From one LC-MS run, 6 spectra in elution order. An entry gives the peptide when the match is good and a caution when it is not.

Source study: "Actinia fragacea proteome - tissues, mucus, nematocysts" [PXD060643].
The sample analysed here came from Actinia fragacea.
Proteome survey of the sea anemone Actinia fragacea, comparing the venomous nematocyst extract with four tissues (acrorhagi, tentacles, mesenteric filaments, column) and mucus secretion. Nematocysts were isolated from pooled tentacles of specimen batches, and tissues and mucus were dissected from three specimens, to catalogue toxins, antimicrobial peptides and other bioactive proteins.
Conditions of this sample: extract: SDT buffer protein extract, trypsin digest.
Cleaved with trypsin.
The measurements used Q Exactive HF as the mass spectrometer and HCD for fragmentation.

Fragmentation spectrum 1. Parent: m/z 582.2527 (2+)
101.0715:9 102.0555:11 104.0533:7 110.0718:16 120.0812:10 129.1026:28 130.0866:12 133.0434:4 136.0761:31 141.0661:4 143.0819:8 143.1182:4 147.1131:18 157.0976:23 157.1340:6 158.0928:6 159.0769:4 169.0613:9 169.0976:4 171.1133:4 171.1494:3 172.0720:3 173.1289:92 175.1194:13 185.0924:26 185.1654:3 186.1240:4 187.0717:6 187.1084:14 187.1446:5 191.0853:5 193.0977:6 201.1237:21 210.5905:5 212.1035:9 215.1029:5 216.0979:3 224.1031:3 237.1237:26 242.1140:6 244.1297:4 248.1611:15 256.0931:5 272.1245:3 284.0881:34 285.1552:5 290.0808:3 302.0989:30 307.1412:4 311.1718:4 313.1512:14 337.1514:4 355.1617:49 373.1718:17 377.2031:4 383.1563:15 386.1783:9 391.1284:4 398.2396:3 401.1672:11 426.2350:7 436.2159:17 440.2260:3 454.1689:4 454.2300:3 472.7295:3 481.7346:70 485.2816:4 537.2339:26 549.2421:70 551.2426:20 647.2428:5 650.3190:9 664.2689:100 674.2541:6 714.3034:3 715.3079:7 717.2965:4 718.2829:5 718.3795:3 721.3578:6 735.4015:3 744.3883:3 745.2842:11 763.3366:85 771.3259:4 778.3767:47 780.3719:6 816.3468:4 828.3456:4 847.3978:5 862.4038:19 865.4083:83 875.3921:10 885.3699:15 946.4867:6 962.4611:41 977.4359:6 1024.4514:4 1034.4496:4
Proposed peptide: EGDVVDYN(-17.03)GGR [medium]
Annotation: 175.1194 is y1 | 386.1783 is y4 | 549.2421 is y5 | 664.2689 is y6 | 763.3366 is y7 | 862.4038 is y8 | 977.4359 is y9 | 1034.4496 is y10 | 187.0717 is b2 | 302.0989 is b3 | 401.1672 is b4 | 158.0928 is y1-17 | 647.2428 is y6-17 | 169.0613 is b2-18 | 284.0881 is b3-18 | 383.1563 is b4-18 | 102.0555 is a1 | 159.0769 is a2 | 373.1718 is a4 | 272.1245 is int. GDV | 136.0761 is imm(Y)

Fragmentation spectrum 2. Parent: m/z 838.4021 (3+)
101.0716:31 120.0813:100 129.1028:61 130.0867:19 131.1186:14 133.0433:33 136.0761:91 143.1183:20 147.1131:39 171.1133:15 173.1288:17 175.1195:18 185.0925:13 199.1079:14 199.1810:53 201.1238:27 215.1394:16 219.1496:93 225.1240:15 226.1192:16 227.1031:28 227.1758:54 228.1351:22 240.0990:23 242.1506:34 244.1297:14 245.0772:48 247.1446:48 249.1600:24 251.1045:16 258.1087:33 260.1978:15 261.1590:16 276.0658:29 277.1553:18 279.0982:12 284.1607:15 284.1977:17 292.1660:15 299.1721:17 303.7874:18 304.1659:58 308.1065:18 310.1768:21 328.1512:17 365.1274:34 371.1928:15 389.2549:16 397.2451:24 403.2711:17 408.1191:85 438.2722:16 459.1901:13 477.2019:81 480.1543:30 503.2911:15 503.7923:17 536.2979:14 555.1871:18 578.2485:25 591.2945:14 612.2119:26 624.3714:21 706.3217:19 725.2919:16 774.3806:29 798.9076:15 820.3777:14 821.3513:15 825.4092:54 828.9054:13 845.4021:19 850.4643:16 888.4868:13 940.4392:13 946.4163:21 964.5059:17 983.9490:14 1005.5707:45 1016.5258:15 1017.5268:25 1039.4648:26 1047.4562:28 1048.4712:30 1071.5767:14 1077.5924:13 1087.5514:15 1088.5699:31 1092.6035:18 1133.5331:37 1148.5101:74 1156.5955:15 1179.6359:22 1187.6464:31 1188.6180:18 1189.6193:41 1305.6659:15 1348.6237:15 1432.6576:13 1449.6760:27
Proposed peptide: VFGIQ(+0.98)YDGEC(+57.02)YSSPNGLSVYKK with an M+1 precursor [low] or VFGIQYDGEC(+57.02)YSSPNGLSVYKK with an M+2 precursor [low]
Annotation (best match): 147.1131 is y1 | 438.2722 is y3 | 624.3714 is y5 | 1005.5707 is y9 | 503.2911 is y9(2+) | 1092.6035 is y10 | 1179.6359 is y11 | 983.9490 is y17(2+) | 1048.4712 is y18(2+) | 247.1446 is b2 | 304.1659 is b3 | 129.1028 is y1-18 | 130.0867 is y1-17 | 1039.4648 is y18-18(2+) | 219.1496 is a2 | 120.0813 is imm(F) | 133.0433 is imm(C(cam)) | 136.0761 is imm(Y) | 503.7923 is y9(2+) M+1

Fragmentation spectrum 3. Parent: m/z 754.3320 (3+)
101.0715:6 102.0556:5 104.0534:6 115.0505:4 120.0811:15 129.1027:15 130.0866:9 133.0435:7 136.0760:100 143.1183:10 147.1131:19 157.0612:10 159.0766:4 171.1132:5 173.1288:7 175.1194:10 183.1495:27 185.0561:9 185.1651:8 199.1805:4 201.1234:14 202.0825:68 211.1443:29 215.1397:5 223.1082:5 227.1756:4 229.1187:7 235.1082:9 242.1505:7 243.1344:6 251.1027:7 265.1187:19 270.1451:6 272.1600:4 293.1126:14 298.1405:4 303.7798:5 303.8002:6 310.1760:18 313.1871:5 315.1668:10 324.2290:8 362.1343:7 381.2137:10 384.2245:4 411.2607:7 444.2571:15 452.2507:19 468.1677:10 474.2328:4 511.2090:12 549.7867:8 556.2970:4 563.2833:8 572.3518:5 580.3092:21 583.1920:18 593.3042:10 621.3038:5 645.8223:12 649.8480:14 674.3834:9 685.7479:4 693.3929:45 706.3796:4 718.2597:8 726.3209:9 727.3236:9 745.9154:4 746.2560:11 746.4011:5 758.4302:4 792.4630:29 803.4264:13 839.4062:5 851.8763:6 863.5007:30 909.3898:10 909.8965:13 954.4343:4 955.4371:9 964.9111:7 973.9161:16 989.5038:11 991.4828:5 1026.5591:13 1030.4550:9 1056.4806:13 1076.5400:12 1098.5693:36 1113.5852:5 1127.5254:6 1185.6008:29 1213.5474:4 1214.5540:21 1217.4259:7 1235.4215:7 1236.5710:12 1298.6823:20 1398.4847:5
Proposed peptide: SNIEDYDDSSSYAVLQAAYK with a sodium ion in place of a proton (+21.982 Da) (unlocalised) [fairly high]
Annotation: 147.1131 is y1 | 310.1760 is y2 | 381.2137 is y3 | 452.2507 is y4 | 580.3092 is y5 | 693.3929 is y6 | 792.4630 is y7 | 863.5007 is y8 | 1026.5591 is y9 | 1113.5852 is y10 | 851.8763 is y15(2+) | 909.3898 is y16(2+) | 973.9161 is y17(2+) | 1030.4550 is y18(2+) | 202.0825 is b2 | 315.1668 is b3 | 1235.4215 is b11 | 1398.4847 is b12 | 129.1027 is y1-18 | 130.0866 is y1-17 | 563.2833 is y5-17 | 964.9111 is y17-18(2+) | 185.0561 is b2-17 | 298.1405 is b3-17 | 1217.4259 is b11-18 | 143.1183 is int. AV-28 | 171.1132 is int. AV | 215.1397 is int. IE-28 | 223.1082 is int. SY-28 | 235.1082 is int. YA | 242.1505 is int. LQ | 243.1344 is int. IE | 251.1027 is int. SY | 313.1871 is int. LQA | 384.2245 is int. LQAA | 101.0715 is imm(Q) | 102.0556 is imm(E) | 136.0760 is imm(Y) | 909.8965 is y16(2+) M+1

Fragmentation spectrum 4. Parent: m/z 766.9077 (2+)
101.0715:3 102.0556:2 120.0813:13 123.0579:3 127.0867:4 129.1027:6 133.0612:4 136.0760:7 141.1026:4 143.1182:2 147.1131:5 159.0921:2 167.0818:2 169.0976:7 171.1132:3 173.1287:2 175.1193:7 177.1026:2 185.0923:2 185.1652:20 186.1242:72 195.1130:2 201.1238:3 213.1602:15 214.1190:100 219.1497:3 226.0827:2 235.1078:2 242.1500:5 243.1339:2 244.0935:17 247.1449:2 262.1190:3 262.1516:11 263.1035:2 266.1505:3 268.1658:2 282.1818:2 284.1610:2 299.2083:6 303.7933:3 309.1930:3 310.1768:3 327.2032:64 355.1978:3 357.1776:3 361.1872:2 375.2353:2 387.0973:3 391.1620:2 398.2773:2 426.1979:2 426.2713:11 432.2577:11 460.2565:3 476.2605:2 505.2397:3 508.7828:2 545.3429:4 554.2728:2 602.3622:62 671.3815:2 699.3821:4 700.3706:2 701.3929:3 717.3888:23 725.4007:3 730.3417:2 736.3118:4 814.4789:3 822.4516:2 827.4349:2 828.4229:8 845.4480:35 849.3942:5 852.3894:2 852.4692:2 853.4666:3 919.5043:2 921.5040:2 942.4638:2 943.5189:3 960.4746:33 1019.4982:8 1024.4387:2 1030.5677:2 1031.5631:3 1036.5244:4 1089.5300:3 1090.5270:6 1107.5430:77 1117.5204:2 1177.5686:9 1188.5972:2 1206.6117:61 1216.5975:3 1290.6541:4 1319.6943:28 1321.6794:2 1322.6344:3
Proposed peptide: NVIVFDQN(+0.98)GIGISR [high]
Calculated monoisotopic mass: 1531.7995 Da; Bond coverage: 12 of 13; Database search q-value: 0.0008
Annotation: 175.1193 is y1 | 262.1516 is y2 | 375.2353 is y3 | 432.2577 is y4 | 545.3429 is y5 | 602.3622 is y6 | 717.3888 is y7 | 845.4480 is y8 | 960.4746 is y9 | 1107.5430 is y10 | 554.2728 is y10(2+) | 1206.6117 is y11 | 1319.6943 is y12 | 214.1190 is b2 | 327.2032 is b3 | 426.2713 is b4 | 699.3821 is y7-18 | 827.4349 is y8-18 | 828.4229 is y8-17 | 942.4638 is y9-18 | 1089.5300 is y10-18 | 1090.5270 is y10-17 | 1188.5972 is y11-18 | 309.1930 is b3-18 | 310.1768 is b3-17 | 186.1242 is a2 | 299.2083 is a3 | 398.2773 is a4 | 143.1182 is int. GI-28 | 171.1132 is int. GI | 173.1287 is int. IS-28 | 185.1652 is int. VI-28 | 201.1238 is int. IS | 213.1602 is int. VI | 219.1497 is int. VF-28 | 235.1078 is int. FD-28 | 244.0935 is int. DQ | 247.1449 is int. VF | 263.1035 is int. FD | 391.1620 is int. FDQ | 101.0715 is imm(Q) | 120.0813 is imm(F)

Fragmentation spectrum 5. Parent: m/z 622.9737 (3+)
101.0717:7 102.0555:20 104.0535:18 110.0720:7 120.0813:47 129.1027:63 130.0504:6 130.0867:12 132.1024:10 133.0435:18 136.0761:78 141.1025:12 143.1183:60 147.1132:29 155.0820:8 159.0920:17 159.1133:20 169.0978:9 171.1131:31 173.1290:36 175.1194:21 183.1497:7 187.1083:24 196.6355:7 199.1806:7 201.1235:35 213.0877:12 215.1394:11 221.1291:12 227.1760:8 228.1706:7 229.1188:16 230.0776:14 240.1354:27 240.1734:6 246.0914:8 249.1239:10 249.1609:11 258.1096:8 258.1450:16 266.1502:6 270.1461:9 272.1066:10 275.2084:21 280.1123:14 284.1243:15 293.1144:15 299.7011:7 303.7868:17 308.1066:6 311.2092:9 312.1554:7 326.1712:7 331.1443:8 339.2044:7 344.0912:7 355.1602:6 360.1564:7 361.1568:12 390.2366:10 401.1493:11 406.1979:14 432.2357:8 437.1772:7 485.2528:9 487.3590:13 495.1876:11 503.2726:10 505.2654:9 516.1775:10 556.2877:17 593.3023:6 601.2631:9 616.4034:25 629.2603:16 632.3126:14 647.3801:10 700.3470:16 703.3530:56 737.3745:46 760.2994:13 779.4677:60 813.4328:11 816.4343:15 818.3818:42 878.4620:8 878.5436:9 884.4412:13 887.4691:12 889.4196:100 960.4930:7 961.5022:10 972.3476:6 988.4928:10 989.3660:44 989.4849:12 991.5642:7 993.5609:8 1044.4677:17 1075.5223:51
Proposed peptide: C(+39.99)KEDLMNDVYELVKK [medium]
Annotation: 147.1132 is y1 | 275.2084 is y2 | 487.3590 is y4 | 616.4034 is y5 | 779.4677 is y6 | 390.2366 is y6(2+) | 878.5436 is y7 | 993.5609 is y8 | 272.1066 is b2 | 401.1493 is b3 | 516.1775 is b4 | 629.2603 is b5 | 760.2994 is b6 | 989.3660 is b8 | 495.1876 is b8(2+) | 129.1027 is y1-18 | 130.0867 is y1-17 | 299.7011 is y5-18(2+) | 972.3476 is b8-17 | 601.2631 is a5 | 360.1564 is int. DLM | 406.1979 is int. YEL | 505.2654 is int. VYEL | 102.0555 is imm(E) | 104.0535 is imm(M) | 136.0761 is imm(Y)

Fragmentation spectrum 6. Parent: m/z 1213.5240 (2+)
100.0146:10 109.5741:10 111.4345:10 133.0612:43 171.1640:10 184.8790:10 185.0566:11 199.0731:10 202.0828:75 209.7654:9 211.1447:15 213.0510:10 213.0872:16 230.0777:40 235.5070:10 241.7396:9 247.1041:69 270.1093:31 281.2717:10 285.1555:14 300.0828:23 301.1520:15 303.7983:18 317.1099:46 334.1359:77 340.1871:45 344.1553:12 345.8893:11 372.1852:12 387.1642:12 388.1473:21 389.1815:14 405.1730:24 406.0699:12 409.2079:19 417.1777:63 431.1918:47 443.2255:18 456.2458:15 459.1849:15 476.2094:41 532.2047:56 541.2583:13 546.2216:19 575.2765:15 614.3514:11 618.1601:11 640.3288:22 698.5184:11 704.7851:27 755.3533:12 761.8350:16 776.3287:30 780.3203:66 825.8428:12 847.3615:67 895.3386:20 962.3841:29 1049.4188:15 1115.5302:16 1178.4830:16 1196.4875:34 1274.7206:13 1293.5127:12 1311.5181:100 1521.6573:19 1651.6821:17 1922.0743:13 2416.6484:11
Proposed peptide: DPGFDPFADSFDPLESNVAASNN [high]
Calculated monoisotopic mass: 2425.0346 Da; Bond coverage: 17 of 22; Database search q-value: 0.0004
Annotation: 133.0612 is y1 | 247.1041 is y2 | 334.1359 is y3 | 405.1730 is y4 | 476.2094 is y5 | 575.2765 is y6 | 1115.5302 is y11 | 213.0872 is b2 | 270.1093 is b3 | 417.1777 is b4 | 532.2047 is b5 | 776.3287 is b7 | 847.3615 is b8 | 962.3841 is b9 | 1049.4188 is b10 | 1196.4875 is b11 | 1311.5181 is b12 | 1521.6573 is b14 | 230.0777 is y2-17 | 317.1099 is y3-17 | 387.1642 is y4-18 | 388.1473 is y4-17 | 459.1849 is y5-17 | 1178.4830 is b11-18 | 1293.5127 is b12-18 | 389.1815 is a4 | 202.0828 is int. SN | 211.1447 is int. PL | 285.1555 is int. NVA | 301.1520 is int. SNV | 340.1871 is int. PLE | 344.1553 is int. AASN | 372.1852 is int. SNVA | 431.1918 is int. DPFA | 541.2583 is int. PLESN | 640.3288 is int. PLESNV